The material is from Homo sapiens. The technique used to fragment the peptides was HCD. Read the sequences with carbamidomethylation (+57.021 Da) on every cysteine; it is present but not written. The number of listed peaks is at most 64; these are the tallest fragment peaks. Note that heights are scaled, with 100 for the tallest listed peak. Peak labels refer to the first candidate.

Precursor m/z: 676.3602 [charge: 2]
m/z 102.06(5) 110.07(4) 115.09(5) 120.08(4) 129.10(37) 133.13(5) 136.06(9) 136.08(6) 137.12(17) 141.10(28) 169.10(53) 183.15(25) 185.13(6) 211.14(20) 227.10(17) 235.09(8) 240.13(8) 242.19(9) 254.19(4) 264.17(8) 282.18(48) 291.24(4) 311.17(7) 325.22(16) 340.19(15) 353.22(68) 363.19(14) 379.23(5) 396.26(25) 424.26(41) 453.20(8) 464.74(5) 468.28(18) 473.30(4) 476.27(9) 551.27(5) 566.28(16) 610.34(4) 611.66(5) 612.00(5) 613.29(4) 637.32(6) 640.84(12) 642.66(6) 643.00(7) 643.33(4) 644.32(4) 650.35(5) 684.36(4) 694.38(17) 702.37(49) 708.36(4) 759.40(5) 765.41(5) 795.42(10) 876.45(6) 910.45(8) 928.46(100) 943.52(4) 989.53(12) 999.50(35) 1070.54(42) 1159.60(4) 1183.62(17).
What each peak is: y2 at 235.09; y3 at 363.19; y4 at 476.27; y6 at 702.37; y8 at 928.46; y8²⁺ at 464.74; y9 at 999.50; y10 at 1070.54; y11 at 1183.62; y12²⁺ at 640.84; b2 at 169.10; b3 at 282.18; b4 at 353.22; b5 at 424.26; b7 at 650.35; b9 at 876.45; b10 at 989.53; y6-H2O at 684.36; y8-H2O at 910.45; b3-H2O at 264.17; a2 at 141.10; a3 at 254.19; a4 at 325.22; a5 at 396.26; internal PI-CO at 183.15; internal IA at 185.13; internal PI at 211.14; internal PE at 227.10; internal AAP at 240.13; internal LK at 242.19; internal PEL at 340.19; internal PEPE at 453.20; internal PELK at 468.28; internal PEPEL at 566.28; internal PEPELK at 694.38; immonium E at 102.06
Best match: APIAAPEPELKTD
Certainty: confident, 99%
Mods: none; Matched intensity: 81%; Backbone bonds with an ion: 9 of 12; Protein's organism: Homo sapiens; Order not fixed by the main ion series: P6-E7, P8-E9, T12-D13